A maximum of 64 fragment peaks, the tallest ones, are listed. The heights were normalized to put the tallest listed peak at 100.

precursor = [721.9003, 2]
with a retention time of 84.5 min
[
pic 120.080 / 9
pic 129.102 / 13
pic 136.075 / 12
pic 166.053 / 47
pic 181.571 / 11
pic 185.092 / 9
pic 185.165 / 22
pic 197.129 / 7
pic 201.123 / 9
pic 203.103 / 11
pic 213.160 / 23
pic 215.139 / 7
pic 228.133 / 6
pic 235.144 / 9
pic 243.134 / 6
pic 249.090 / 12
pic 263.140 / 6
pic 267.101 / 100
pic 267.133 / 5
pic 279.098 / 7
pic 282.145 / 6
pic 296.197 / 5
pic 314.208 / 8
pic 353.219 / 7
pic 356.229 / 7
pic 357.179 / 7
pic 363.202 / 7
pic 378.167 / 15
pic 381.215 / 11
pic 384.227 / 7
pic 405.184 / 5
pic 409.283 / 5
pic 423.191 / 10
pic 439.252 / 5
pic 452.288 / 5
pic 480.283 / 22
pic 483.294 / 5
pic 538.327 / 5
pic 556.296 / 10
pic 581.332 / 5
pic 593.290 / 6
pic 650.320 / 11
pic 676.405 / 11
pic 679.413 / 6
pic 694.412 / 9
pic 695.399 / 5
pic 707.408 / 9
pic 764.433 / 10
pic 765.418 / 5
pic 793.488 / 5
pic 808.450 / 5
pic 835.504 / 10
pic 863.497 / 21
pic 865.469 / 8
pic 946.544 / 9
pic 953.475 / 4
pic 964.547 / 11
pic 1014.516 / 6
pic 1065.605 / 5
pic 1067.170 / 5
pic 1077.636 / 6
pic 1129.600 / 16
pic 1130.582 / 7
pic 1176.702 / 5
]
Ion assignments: 166.053 is y1 +M[Oxidation], 267.101 is y2 +T, 423.191 is y4 +GV, 593.290 is y6 +GL, 650.320 is y7 +G, 1129.600 is y12, 213.160 is b2 +LV, 314.208 is b3 +T, 694.412 is b7, 793.488 is b8 +V, 1077.636 is b12, 1176.702 is b13 +V, 203.103 is y2-CH4SO, 249.090 is y2-H2O, 405.184 is y4-H2O, 1014.516 is y11-H2O, 296.197 is b3-H2O, 676.405 is b7-H2O, 185.165 is a2, 185.092 is int PS, 201.123 is int VT, 228.133 is int GGL, 282.145 is int PPS, 381.215 is int PPSV, 480.283 is int PPSVV
What it could be:
1. LVTPPSVVGGLGVTM[Oxidation], 99%
Elemental formula: C64H111N15O20S; Monoisotopic mass: 1441.7851 Da; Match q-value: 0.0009; Observed mass: 1441.786 Da; Residues the ladder does not order: L1-V2, P4-V7, G10-L11

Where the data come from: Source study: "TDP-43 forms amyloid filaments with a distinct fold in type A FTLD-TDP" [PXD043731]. The sample was prepared from Homo sapiens. Enzymatic digestion was performed using chymotrypsin. Instrument: Orbitrap Eclipse, HCD.